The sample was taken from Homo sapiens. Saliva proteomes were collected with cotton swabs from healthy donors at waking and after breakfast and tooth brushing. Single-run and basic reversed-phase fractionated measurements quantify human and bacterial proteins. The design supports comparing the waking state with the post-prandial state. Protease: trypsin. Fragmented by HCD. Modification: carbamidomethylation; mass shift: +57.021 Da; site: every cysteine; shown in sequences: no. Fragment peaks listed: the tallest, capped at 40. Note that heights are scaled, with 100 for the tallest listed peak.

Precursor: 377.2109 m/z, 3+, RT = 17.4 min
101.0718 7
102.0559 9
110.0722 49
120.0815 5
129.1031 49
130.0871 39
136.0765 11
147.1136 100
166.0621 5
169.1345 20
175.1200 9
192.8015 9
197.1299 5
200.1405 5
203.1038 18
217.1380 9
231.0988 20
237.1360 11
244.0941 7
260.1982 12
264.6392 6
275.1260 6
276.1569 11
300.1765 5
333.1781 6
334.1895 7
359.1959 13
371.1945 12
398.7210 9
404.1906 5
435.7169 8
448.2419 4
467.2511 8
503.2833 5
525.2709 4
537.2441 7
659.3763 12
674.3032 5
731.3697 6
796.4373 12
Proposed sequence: PVHHGVNQ(deam)LK (confidence 90%); else PVHHGVN(deam)QLK (confidence 5%)
These differ only in where the modification sits.
Modifications: deamidation on Q8; Formula: C50H80N16O14; Monoisotopic mass: 1128.6040 Da; Intensity explained: 69%; Taxon: Homo sapiens; Observed mass: 1128.611 Da
Identified fragments for the first candidate:
110.0722 → H immonium
129.1031 → y1-H2O
130.0871 → y1-NH3
147.1136 → y1
169.1345 → a2
197.1299 → b2
237.1360 → internal VH
244.0941 → internal NQ(deam)
260.1982 → y2
264.6392 → b5++
275.1260 → internal HH
334.1895 → b3
371.1945 → b7++
398.7210 → y7++
435.7169 → b8++
467.2511 → y8++
503.2833 → y4
659.3763 → y6
796.4373 → y7